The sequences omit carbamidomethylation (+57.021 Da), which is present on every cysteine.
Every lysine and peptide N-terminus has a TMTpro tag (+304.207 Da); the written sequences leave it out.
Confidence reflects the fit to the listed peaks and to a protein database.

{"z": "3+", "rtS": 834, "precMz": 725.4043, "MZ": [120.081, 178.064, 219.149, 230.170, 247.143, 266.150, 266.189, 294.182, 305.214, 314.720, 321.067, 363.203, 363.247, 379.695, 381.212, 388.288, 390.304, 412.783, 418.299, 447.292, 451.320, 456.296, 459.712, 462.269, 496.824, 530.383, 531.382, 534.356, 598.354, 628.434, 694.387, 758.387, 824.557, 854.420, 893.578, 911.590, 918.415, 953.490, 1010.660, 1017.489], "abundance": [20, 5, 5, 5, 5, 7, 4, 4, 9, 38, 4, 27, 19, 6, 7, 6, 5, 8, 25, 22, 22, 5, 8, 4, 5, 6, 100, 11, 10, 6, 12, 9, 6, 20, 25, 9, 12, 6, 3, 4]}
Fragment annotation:
ion	m/z
y1 +K	451.32
y2 +M(ox)	598.35
y3 +C	758.39
y3 2+	379.70
y4 +C	918.42
y4 2+	459.71
y5 +V	1017.49
b1 +I	418.30
b2 +L	531.38
b3 +P	628.43
b5 +PV	824.56
b6 +S	911.59
b7 +V	1010.66
y2-CH4SO	534.36
y3-CH4SO	694.39
y4-CH4SO	854.42
y5-CH4SO	953.49
b6-H2O	893.58
a1	390.30
int(VF-CO)	219.15
int(VF)	247.14
int(PPV)	294.18
int(CC)	321.07
int(PPVS)	381.21
Imm-F	120.08
whole tag	305.21
Peptide call: ILPPVSVFVCCM(ox)K (confidence 99%)
Mods: oxidation on M12 | Formula: C86[13C]14H166N18[15N]4O24S3 | Theoretical neutral mass: 2173.1959 Da | Error: -2.2 ppm | Share of listed intensity explained: 69% | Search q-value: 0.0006 | Species: Homo sapiens | Neutral mass: 2173.191 Da

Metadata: Organism of origin: Homo sapiens. Conditions of this sample: run type: fraction series; material: spinal cord tissue; extract: high-pH reversed-phase peptide fraction; fraction: 56. Proteins were cut into peptides with trypsin. Measured on Orbitrap Astral (HCD).